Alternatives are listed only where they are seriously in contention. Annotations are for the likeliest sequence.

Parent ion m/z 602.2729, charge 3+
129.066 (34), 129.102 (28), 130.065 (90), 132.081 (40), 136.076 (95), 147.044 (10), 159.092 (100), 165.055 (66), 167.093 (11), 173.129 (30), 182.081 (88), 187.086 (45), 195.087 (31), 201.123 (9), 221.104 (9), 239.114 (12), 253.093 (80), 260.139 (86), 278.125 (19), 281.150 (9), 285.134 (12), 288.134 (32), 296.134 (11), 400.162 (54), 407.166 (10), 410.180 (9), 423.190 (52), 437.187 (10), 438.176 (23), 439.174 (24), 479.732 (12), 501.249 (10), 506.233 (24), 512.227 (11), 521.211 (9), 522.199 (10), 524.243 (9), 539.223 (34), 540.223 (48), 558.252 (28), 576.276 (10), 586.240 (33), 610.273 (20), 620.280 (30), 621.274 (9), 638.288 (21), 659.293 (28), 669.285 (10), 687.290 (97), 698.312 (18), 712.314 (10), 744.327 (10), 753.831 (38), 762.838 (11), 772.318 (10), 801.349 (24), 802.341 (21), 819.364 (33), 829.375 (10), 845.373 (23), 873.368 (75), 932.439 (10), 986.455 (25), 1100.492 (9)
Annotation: y1 +Y = 182.081, y2 +V = 281.150, y5 +GHT = 576.276, y7 +NE = 819.364, y7^2+ = 410.180, y8 +L = 932.439, b2 +TW = 288.134, b4 +DH = 540.223, b5 +F = 687.290, b6 +W = 873.368, b6^2+ = 437.187, b7 +L = 986.455, b8 +N = 1100.492, b11^2+ +EGH = 712.314, b12^2+ +T = 762.838, y4-18 = 501.249, y7-18 = 801.349, y7-17 = 802.341, b5-18 = 669.285, b12-18^2+ = 753.831, a2 = 260.139, a4 = 512.227, a5 = 659.293, a6 = 845.373, internal GH-28 = 167.093, internal TV-28 = 173.129, internal GH = 195.087, internal TV = 201.123, internal HT-18 = 221.104, internal HT = 239.114, internal DH = 253.093, internal GHT-18 = 278.125, internal HF = 285.134, internal GHT = 296.134, internal DHF = 400.162, internal NEGH = 438.176, internal WDH = 439.174, internal WDHF = 586.240, immonium Y = 136.076, immonium W = 159.092
Best candidate: TWDHFWLNEGHTVY, 0.99
Mods: none
Intensity explained: 67%
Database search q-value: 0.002
From protein: Leukotriene A-4 hydrolase (Lta4h, P24527)
Location: 311-324
Measured neutral mass: 1803.797 Da
Order not fixed by the main ion series: T1-W2, D3-H4, G10-H11

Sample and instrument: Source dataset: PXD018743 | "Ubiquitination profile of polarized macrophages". Sampled organism(s): Mus musculus. Sample conditions: material: macrophages; treatment: lipopolysaccharide; extract: K-ε-GG ubiquitin remnant peptide enrichment. Proteins were digested with trypsin. Fragmentation: HCD; instrument: Q Exactive.